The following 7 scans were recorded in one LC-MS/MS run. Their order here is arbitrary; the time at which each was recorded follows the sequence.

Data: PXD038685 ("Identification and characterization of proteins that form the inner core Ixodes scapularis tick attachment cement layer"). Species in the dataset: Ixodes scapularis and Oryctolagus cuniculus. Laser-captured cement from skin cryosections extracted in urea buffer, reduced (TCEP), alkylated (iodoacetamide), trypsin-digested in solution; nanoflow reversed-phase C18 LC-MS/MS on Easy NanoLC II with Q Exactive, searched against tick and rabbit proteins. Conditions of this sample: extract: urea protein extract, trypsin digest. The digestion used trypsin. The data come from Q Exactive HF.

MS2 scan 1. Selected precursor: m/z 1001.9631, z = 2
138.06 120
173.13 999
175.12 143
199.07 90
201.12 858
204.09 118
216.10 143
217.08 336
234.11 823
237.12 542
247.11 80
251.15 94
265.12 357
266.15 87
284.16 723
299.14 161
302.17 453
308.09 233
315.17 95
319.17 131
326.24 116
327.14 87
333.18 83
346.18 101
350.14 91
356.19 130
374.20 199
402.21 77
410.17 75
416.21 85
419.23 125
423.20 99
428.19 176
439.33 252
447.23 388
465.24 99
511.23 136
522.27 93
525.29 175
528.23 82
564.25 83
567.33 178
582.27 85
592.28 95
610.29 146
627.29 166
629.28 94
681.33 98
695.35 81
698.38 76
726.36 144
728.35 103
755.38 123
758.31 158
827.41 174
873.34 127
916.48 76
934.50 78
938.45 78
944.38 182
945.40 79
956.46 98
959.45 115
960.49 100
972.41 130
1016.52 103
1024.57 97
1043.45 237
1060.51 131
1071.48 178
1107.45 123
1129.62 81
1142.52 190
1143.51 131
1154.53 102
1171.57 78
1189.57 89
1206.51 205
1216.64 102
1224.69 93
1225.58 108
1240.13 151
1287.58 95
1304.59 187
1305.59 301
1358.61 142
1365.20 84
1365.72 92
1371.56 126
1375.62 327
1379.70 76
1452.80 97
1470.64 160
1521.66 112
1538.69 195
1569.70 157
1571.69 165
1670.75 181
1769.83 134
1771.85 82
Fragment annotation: a2 (173.13), b2 (201.12), y2 (234.11), b3-H2O (284.16), b3 (302.17), b4-H2O (447.23), int TY (265.12), y2-NH3 (217.08), y13 (1375.62), y14 (1538.69), y12 (1304.59), b15 (1670.75), int TYY (428.19), b14 (1571.69), int YY-CO (299.14), b5-H2O (610.29), y2-H2O (216.10), y13-NH3 (1358.61), b16 (1769.83), y10 (1060.51), y7 (755.38), y9 (959.45), y14-NH3 (1521.66), b4 (465.24), int HADV (423.20), b6-H2O (681.33), y3-H2O (315.17), int YAD (350.14), y11 (1189.57), int YY (327.14), y3 (333.18), int TY-H2O (247.11), y11-H2O (1171.57), int TYY-H2O (410.17)
Ranked matches:
  TVTYYADETGFHADVVTN [0.99]
RT: 79.6 min

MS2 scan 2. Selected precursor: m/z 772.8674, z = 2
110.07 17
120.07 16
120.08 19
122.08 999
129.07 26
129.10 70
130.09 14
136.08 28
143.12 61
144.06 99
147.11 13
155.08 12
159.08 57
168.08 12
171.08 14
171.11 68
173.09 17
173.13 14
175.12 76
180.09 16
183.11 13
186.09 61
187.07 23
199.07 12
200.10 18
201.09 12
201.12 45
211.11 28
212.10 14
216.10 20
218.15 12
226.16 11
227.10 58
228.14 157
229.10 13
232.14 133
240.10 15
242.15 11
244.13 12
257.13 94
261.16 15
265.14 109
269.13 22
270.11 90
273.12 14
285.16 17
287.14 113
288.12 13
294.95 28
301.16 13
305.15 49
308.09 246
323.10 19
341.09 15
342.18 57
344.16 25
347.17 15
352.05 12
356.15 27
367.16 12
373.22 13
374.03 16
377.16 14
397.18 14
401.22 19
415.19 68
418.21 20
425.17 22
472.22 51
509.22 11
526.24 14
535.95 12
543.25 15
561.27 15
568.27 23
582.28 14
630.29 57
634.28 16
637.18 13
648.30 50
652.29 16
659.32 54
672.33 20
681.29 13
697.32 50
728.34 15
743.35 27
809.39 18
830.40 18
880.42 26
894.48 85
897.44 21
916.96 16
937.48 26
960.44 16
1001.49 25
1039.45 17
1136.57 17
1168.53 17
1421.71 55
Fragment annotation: b2 (228.14), y3-H2O (287.14), y5-H2O (415.19), b3 (342.18), y2-H2O (159.08), y7-H2O (630.29), b6 (697.32), y7 (648.30), y3 (305.15), b2-NH3 (211.11), b5 (568.27), b8 (897.44), y9-H2O (830.40), y1 (120.07), y6 (561.27), y3-NH3 (288.12)
Ranked matches:
  LNNPEESISQGAQGT [0.99]
RT: 60.1 min

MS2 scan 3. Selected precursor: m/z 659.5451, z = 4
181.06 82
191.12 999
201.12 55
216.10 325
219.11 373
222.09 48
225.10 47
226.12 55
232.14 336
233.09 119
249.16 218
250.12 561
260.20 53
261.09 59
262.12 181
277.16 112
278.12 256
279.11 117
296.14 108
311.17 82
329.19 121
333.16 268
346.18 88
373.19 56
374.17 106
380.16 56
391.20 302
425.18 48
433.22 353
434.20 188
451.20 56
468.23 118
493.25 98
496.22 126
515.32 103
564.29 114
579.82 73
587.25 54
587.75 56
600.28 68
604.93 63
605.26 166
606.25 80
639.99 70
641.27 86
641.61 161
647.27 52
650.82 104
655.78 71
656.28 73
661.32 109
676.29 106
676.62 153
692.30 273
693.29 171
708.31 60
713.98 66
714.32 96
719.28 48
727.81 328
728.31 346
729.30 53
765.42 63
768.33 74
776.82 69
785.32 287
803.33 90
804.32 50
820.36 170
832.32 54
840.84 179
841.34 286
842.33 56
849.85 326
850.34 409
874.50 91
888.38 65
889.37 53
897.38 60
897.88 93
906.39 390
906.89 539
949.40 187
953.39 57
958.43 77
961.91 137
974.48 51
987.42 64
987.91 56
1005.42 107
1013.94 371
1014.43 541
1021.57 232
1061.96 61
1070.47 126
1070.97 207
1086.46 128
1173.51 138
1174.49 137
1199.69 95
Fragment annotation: a2 (191.12), int NY-CO (250.12), y19^2+ M+1 (1014.43), y17^2+ M+1 (906.89), y16^2+ M+1 (850.34), y17^2+ (906.39), b2 (219.11), y19^2+ (1013.94), y4 (433.22), y14^2+ M+1 (728.31), y2 (232.14), y14^2+ (727.81), y16^2+ (849.85), int SQ (216.10), int NYL (391.20), y15^2+ (785.32), y16-NH3^2+ (841.34), y7 (692.30), b3 (333.16), int NY (278.12), int YL-CO (249.16), y20^2+ M+1 (1070.97), y9 (949.40), int FN (262.12), y16-H2O^2+ (840.84), y8 (820.36), y6 (605.26), y19^3+ M+1 (676.62), y11 (1173.51), y18-NH3^2+ (961.91), y10 (1086.46), b4 (496.22), y20^2+ (1070.47), int LSQ (329.19), a4 (468.23), int YL (277.16), y19-NH3^2+ (1005.42), y19^3+ (676.29), y20^3+ M+1 (714.32), y17-NH3^2+ (897.88), y8-NH3 (803.33), int LSQ-H2O (311.17), y12^2+ (655.78), y15-NH3^2+ (776.82), y20^3+ (713.98), y20-NH3^2+ (1061.96), y17-H2O^2+ (897.38), y11^2+ M+1 (587.75), int LS (201.12), y11^2+ (587.25), y18^3+ (647.27), int FNY (425.18), int SH (225.10)
Ranked matches:
  AFNYLSQLEDGSHSHEQSGDSNGR [0.99]
RT: 78.8 min

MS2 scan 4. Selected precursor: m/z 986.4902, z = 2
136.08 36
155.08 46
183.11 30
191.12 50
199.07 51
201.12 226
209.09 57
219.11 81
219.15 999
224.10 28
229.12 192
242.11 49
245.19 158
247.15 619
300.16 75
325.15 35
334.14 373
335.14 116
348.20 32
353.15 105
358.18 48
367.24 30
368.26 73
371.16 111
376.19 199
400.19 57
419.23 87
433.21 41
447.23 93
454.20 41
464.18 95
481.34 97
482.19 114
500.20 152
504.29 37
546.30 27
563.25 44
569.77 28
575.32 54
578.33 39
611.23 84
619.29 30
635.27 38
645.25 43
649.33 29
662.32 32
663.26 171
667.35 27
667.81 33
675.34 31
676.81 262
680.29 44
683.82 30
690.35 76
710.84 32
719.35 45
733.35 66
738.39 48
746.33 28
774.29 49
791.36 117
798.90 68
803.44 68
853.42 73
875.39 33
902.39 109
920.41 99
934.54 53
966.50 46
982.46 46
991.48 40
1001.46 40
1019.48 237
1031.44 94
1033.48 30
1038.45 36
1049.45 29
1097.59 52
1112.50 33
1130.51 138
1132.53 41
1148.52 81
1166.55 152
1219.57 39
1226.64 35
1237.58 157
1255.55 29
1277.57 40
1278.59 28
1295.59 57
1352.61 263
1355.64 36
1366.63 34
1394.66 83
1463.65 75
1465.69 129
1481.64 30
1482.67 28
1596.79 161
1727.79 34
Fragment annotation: a2 (219.15), b2 (247.15), int FAD (334.14), b3 (376.19), int PGSEEY (663.26), y14 (1596.79), y2 (245.19), b10 (1166.55), int PGSEE (500.20), int EPGS (371.16), int EVFA (447.23), b12 (1394.66), int ADL (300.16), y14^2+ (798.90), b11 (1295.59), y8 (934.54), y9 (1097.59), int PGS (242.11), b3-H2O (358.18), int VFAD (433.21), y5 (578.33), int KEVF (504.29), b9 (1038.45), Imm-Y (136.08), y10 (1226.64), b15 (1727.79), b8 (875.39), a3 (348.20), int PGS-H2O (224.10)
Ranked matches:
  FVEPGSEEYKEVFADLL [0.95]
RT: 118.6 min

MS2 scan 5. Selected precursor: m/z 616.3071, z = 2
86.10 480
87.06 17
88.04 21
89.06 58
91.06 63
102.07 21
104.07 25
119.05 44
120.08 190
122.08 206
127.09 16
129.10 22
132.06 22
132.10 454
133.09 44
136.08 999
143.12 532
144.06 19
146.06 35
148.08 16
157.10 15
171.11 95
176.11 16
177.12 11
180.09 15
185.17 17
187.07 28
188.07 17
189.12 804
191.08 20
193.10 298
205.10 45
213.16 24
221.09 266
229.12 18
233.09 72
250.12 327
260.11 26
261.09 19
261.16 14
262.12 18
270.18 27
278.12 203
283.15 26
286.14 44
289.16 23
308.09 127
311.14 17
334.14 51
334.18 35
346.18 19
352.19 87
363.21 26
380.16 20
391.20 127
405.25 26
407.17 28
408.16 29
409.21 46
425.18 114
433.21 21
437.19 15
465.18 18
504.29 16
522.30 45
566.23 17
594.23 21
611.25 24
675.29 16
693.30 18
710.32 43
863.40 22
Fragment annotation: Imm-Y (136.08), y2 (189.12), Imm-L/I (86.10), y1 (132.10), a2 (250.12), int GY-CO (193.10), int GY (221.09), b2 (278.12), Imm-F (120.08), y4-H2O (391.20), b3 (425.18), y2-H2O (171.11), y3 (352.19), int FGE (334.14), y4 (409.21), int FG (205.10), y5 (522.30), int GEV (286.14), b6 (710.32), y3-H2O (334.18), b3-NH3 (408.16), b3-H2O (407.17), int GE (187.07), int VLG (270.18), int YF-CO (283.15), b2-H2O (260.11), b5 (611.25), int VL (213.16), b8-NH3 (863.40), int FGEV (433.21), b5-NH3 (594.23), b2-NH3 (261.09), int EV (229.12), b4-NH3 (465.18), b6-NH3 (693.30), a1 (87.06), int VL-CO (185.17), int YF (311.14)
Ranked matches:
  NYFGEVLGYGL [0.99]
RT: 118.1 min

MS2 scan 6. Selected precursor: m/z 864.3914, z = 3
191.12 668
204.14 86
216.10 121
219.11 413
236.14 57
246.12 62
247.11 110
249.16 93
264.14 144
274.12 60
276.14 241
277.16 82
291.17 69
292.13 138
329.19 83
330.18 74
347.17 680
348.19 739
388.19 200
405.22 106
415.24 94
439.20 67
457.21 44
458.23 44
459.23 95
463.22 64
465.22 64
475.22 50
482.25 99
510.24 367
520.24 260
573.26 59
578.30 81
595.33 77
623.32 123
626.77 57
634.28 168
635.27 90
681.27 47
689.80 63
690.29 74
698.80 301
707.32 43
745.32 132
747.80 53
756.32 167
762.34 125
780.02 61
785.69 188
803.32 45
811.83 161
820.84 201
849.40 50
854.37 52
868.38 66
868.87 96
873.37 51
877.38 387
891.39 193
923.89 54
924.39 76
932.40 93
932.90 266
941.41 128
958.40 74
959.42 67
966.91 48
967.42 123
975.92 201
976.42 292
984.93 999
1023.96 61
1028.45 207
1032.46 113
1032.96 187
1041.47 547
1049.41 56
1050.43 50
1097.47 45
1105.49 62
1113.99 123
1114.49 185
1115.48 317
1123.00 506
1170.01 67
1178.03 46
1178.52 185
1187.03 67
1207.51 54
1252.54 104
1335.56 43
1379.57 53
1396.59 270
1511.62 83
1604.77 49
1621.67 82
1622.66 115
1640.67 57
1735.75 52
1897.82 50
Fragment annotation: y19^2+ (984.93), y4 (348.19), b3 (347.17), a2 (191.12), y20^2+ (1041.47), y21^2+ (1123.00), b2 (219.11), y17^2+ (877.38), b4 (510.24), y11 (1115.48), y14^2+ (698.80), y19-NH3^2+ (976.42), y14 (1396.59), y18-NH3^2+ (932.90), y6 (520.24), int FQ (276.14), y10 (1028.45), y16^2+ (820.84), y19-H2O^2+ (975.92), y9 (891.39), y20-NH3^2+ (1032.96), y21-NH3^2+ (1114.49), y22-NH3^2+ (1178.52), y7 (634.28), y15^2+ (756.32), y16-H2O^2+ (811.83), int QY-CO (264.14), int QY (292.13), y8-NH3 (745.32), y18^2+ (941.41), y8 (762.34), y21-H2O^2+ (1113.99), b5 (623.32), int SQ (216.10), y16-H2O (1622.66), y20-H2O^2+ (1032.46), int QYL (405.22), y12 (1252.54), a4 (482.25), y17-NH3^2+ (868.87), y18-H2O^2+ (932.40), y2 (204.14), int LSQ (329.19), y15 (1511.62), a5 (595.33), y4-H2O (330.18), y14-NH3^2+ (690.29), y3 (291.17), y22^2+ (1187.03), int FQY (439.20), y17-H2O^2+ (868.38), y5 (463.22), y14-H2O^2+ (689.80), y12^2+ (626.77), y16 (1640.67), y14-NH3 (1379.57), y15-NH3^2+ (747.80), y17-H2O (1735.75), y9-H2O (873.37), y22-H2O^2+ (1178.03), y11-H2O (1097.47), int SQLE (458.23)
Ranked matches:
  AFQYLSQLEDGSHSHEQNGDGSGK [0.99]
RT: 75.7 min

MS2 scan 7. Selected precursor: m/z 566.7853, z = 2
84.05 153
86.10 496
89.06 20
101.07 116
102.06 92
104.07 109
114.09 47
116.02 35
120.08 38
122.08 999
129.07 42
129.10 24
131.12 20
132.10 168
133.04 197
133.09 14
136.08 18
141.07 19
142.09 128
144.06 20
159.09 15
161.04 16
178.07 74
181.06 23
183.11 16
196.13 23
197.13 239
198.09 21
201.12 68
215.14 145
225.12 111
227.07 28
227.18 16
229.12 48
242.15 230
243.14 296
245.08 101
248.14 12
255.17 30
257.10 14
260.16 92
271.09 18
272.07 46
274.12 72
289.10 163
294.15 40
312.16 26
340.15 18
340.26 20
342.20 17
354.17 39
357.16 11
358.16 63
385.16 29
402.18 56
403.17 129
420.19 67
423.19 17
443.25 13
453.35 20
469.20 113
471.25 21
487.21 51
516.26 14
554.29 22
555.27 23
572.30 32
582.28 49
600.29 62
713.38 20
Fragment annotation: Imm-L/I (86.10), b2 (243.14), y2-H2O (242.15), Imm-C(cam) (133.04), y1 (132.10), Imm-E-H2O (84.05), a2 (215.14), y3-NH3 (403.17), Imm-Q (101.07), b4-H2O (469.20), b2-H2O (225.12), y2 (260.16), a1 (102.06), y3 (420.19), int LED (358.16), b5 (600.29), y3-H2O (402.18), b4 (487.21), b5-H2O (582.28), y1-H2O (114.09), b3-H2O (354.17), a5 (572.30), int LEDI (471.25), b6 (713.38), int LED-H2O (340.15), int DIL (342.20), y4-NH3 (516.26)
Ranked matches:
  ELEDILC[Carbamidomethyl]QL [0.99]
RT: 112.1 min